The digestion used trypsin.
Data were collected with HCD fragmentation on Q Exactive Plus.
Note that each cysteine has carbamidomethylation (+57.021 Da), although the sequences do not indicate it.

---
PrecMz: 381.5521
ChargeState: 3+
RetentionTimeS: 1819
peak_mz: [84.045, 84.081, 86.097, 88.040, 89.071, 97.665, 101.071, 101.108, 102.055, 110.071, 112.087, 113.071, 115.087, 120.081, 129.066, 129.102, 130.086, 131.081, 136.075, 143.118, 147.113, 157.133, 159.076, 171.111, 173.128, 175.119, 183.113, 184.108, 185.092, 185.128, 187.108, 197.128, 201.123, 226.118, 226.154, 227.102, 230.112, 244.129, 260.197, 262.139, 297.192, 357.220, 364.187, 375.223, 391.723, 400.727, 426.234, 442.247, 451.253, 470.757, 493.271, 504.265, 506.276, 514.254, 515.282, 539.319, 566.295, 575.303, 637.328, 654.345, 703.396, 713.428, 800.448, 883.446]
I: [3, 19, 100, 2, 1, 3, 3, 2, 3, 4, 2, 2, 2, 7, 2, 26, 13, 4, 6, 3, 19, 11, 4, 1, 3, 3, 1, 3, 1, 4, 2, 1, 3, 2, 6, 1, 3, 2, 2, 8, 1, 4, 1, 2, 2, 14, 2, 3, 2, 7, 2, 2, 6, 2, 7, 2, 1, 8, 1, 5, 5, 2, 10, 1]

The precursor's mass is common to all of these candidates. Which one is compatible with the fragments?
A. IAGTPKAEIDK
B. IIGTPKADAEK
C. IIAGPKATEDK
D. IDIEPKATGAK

A, sequence IAGTPKAEIDK. How many b and y ions match? 11 for A, 2 for B, 3 for C and 2 for D.

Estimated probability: 99%
Annotated peaks: 86.097: imm(L/I); 129.102: y1-H2O+; 147.113: y1+; 84.081: imm(K-NH3); 400.727: y7++; 130.086: y1-NH3+; 157.133: a2+; 800.448: y7+; 575.303: y5+; 262.139: y2+; 470.757: y9-H2O++; 515.282: y10++; 506.276: y10-H2O++; 226.154: internal PK; 654.345: internal PKAEID; 703.396: y6+; 185.128: b2+; 159.076: internal GT; 131.081: internal GT-CO; 84.045: imm(E-H2O); 102.055: imm(E); 230.112: internal AGT; 442.247: y8-H2O++; 101.071: internal AG-CO; 375.223: y3+; 129.066: internal AG; 451.253: y8++; 426.234: internal PKAE; 88.040: imm(D); 244.129: y2-H2O+; 539.319: internal PKAEI; 101.108: imm(K); 504.265: y4+; 391.723: y7-H2O++; 297.192: internal PKA